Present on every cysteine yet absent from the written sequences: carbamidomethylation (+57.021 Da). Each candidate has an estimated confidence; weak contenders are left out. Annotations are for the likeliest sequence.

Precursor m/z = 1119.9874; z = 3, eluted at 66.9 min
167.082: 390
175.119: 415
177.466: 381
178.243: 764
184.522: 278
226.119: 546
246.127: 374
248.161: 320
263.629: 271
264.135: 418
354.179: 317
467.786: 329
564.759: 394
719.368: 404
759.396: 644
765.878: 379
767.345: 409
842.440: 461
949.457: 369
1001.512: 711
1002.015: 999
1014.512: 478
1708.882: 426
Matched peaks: -
First choice: unidentified

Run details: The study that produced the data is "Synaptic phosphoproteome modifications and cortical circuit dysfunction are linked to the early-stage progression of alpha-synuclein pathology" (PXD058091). Sample: Mus musculus. Sample conditions: strain: C57; material: sensorimotor cortex homogenate; treatment: monomeric alpha-synuclein (control); time: 3 months post-injection; extract: phosphopeptide enrichment (PolyMAC). Proteins were digested with trypsin. MS/MS on Orbitrap Fusion Lumos, fragmentation by HCD.